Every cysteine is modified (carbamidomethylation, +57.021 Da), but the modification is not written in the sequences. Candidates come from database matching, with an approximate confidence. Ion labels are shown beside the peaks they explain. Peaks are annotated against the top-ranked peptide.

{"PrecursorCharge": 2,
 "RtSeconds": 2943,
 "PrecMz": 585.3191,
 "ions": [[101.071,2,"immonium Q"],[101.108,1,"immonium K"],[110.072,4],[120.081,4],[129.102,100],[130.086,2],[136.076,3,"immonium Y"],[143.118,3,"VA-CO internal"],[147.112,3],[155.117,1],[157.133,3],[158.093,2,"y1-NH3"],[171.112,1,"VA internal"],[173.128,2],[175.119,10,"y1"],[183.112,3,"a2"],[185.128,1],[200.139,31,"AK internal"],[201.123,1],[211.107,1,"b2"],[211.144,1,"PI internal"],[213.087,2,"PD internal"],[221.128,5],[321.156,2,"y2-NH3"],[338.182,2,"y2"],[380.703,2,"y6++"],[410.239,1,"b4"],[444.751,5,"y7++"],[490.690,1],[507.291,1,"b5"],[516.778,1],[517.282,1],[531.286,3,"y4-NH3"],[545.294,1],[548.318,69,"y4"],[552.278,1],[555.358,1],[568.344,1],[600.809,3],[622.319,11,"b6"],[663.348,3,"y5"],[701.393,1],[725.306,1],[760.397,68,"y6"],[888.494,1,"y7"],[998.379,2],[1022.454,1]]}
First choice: [Gln->pyro-Glu]-QVAKPDPIYR
Match confidence: 0.99
Theoretical neutral mass: 1168.6241 Da; Matched intensity: 62%; Backbone bonds with an ion: 7 of 9

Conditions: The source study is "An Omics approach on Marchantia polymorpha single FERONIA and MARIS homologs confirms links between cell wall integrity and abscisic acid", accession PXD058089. Origin (species): Marchantia polymorpha. Sample conditions: run type: fraction series; material: thallus with rhizoids; pooled conditions: Tak-1, Tak-2, Mpfer-1, Mpmri-1; extract: strong cation exchange fractionation; fraction: SCX fraction 8. Digestion: trypsin. The fragmentation method was HCD, and the measurements were made on Q Exactive Plus.